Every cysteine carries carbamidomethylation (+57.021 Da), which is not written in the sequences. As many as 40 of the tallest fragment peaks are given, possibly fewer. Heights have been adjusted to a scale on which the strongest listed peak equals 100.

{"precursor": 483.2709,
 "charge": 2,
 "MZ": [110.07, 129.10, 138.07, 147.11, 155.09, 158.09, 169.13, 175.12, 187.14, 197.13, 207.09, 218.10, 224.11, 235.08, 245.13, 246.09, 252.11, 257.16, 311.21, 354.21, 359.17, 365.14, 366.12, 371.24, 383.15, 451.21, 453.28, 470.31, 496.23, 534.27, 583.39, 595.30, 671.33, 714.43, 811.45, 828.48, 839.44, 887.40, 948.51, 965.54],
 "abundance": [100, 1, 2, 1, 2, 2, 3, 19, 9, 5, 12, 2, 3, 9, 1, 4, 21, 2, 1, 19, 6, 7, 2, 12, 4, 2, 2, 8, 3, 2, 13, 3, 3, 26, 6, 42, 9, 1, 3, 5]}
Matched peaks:
175.12	y(1)
371.24	y(3)
470.31	y(4)
583.39	y(5)
714.43	y(6)
828.48	y(7)
252.11	b(2)
383.15	b(3)
496.23	b(4)
595.30	b(5)
158.09	y(1)-NH3
257.16	y(2)-NH3
354.21	y(3)-NH3
453.28	y(4)-NH3
811.45	y(7)-NH3
235.08	b(2)-NH3
365.14	b(3)-H2O
366.12	b(3)-NH3
224.11	a(2)
965.54	p
169.13	int. VP-CO
197.13	int. VP
218.10	int. NM-CO
245.13	int. ML
246.09	int. NM
359.17	int. NML
110.07	imm H
Call: HNMLVPVR
Probability: 99%
Mods: none | Precursor error: -0.4 ppm | Intensity explained: 87% | Backbone bonds with an ion: 6 of 7 | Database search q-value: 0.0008 | Precursor neutral mass: 964.527 Da | Order not fixed by the main ion series: P6-V7

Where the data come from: Species listed for the study: Spodoptera frugiperda and Trichoplusia ni. Sample conditions: strain: Sf21; material: cells; extract: tryptic peptides, high pH reversed-phase prefractionated; method: MaxQuant Andromeda peak list, HCD FTMS. Cleaved with trypsin. Fragment m/z values are singly charged equivalents where a charge could be assigned, and as recorded otherwise.